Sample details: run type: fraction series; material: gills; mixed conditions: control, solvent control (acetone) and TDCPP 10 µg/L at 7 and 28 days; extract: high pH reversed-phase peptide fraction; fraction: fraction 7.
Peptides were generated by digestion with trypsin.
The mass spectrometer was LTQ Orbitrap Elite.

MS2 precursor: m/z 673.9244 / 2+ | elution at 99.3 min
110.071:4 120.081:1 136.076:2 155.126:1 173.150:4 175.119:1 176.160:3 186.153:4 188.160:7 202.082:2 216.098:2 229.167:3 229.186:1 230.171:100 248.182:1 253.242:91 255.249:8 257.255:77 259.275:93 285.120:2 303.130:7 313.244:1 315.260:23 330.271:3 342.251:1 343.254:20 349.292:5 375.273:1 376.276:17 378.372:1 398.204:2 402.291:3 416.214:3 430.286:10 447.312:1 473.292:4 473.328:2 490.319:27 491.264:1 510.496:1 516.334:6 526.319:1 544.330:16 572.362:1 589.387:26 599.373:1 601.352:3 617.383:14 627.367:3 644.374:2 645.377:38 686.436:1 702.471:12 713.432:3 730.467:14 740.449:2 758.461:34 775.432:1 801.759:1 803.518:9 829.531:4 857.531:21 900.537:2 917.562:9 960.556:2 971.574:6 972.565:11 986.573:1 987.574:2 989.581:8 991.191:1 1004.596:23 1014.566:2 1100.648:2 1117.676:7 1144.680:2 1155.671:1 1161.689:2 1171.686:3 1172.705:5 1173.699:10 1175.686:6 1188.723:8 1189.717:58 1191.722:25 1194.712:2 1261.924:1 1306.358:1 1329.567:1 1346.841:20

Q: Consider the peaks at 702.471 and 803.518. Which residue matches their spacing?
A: They sit 101.047 apart, and that matches threonine (T) (residue mass 101.048).

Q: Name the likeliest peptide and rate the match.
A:
1. [+229.1629]-LSNTIVNK[+229.1629] - 99%

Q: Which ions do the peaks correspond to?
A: {"y1": 376.276, "y2": 490.319, "y3": 589.387, "y4": 702.471, "y5": 803.518, "y6": 917.562, "y7": 1004.596, "b1": 343.254, "b2": 430.286, "b3": 544.330, "b4": 645.377, "b5": 758.461, "b6": 857.531, "b7": 971.574, "y2-NH3": 473.292, "y3-NH3": 572.362, "y6-NH3": 900.537, "y7-NH3": 987.574, "b3-H2O": 526.319, "b4-H2O": 627.367, "b5-H2O": 740.449, "a1": 315.260, "a2": 402.291, "a3": 516.334, "a4": 617.383, "a5": 730.467, "a6": 829.531, "precursor": 1346.841, "internal SNT-H2O": 285.120, "internal SNT": 303.130, "internal SNTI": 416.214, "whole tag": 230.171}

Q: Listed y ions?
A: y1, y2, y3, y4, y5, y6 and y7.

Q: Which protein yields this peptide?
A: Uncharacterized protein (MGAL_10B086824, A0A8B6F9D5), residues 25 to 32.